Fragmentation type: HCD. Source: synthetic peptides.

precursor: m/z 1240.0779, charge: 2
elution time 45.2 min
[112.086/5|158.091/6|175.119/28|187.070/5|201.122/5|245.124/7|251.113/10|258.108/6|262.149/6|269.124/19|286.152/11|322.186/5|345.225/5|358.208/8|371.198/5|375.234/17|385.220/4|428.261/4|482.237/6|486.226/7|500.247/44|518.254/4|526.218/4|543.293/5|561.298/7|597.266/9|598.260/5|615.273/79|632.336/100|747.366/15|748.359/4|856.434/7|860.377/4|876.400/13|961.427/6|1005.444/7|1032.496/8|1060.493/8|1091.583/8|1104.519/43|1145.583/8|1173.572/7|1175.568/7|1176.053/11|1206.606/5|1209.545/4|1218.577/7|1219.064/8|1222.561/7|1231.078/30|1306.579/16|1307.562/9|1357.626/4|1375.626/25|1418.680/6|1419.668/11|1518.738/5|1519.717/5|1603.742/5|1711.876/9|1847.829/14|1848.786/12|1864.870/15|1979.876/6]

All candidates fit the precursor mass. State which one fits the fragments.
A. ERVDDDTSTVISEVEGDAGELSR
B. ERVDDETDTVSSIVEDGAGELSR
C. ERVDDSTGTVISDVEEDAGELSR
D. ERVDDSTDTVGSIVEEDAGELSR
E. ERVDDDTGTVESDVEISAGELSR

The answer is C. Compare the matched b and y ions: 15 for A, 15 for B, 26 for C, 19 for D and 13 for E.

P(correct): 0.99
Annotated peaks:
112.09: Imm-R-NH3
158.09: y(1)-NH3
175.12: y(1)
187.07: DA internal
201.12: TV internal
245.12: y(2)-NH3
258.11: AGE internal
262.15: y(2)
269.12: b(2)-NH3
286.15: b(2)
358.21: y(3)-NH3
375.23: y(3)
385.22: b(3)
482.24: b(4)-H2O
500.25: b(4)
543.29: y(5)-H2O
561.30: y(5)
597.27: b(5)-H2O
615.27: b(5)
632.34: y(6)
747.37: y(7)
860.38: b(8)
876.40: y(8)
961.43: b(9)
1005.44: y(9)
1032.50: a(10)
1060.49: b(10)
1104.52: y(10)
1145.58: a(11)
1173.57: b(11)
1175.57: y(22)²⁺
1231.08: precursor-H2O²⁺
1306.58: y(12)
1357.63: b(13)-H2O
1375.63: b(13)
1419.67: y(13)
1518.74: y(14)
1603.74: b(15)
1847.83: b(17)
1864.87: y(18)
1979.88: y(19)